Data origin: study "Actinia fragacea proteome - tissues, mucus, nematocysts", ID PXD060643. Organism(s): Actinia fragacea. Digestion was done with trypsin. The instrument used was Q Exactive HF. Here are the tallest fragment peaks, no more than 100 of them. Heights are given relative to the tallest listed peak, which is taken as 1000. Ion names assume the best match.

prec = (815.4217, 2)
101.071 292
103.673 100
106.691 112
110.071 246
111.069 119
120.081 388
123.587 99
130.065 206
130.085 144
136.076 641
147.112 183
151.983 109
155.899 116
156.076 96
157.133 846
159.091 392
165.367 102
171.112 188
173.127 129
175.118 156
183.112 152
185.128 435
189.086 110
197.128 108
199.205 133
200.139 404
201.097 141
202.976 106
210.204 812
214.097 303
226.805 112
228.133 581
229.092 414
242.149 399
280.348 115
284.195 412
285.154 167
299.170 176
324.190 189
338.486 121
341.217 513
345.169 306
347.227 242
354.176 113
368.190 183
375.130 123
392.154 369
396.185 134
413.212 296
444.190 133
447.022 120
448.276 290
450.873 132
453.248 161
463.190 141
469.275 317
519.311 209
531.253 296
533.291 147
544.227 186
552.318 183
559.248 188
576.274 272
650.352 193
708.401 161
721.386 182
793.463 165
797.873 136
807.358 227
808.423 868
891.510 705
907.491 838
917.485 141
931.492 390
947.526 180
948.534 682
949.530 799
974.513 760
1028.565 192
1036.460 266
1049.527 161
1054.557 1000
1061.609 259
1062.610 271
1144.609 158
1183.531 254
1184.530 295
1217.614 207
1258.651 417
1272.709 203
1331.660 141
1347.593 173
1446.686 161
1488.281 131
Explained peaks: imm F = 120.08 | y1-NH3 = 130.09 | imm Y = 136.08 | y1 = 147.11 | a2 = 157.13 | b2 = 185.13 | b3 = 299.17 | y3 = 347.23 | internal NNY = 392.15 | b4-NH3 = 396.19 | b4 = 413.21 | y4 = 448.28 | y5 = 519.31 | b5-NH3 = 559.25 | b5 = 576.27 | y6 = 650.35 | y7 = 721.39 | y8 = 808.42 | y9 = 907.49 | y10 = 1054.56 | y11 = 1217.61 | y12 = 1331.66
Assignment: AINNYFVSAMATSIK (99%)
Calculated mass: 1628.8232 Da
Bond coverage: 12 of 14
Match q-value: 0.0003
Neutral mass: 1628.829 Da
Stretches of unproven order: A1-I2, S13-I14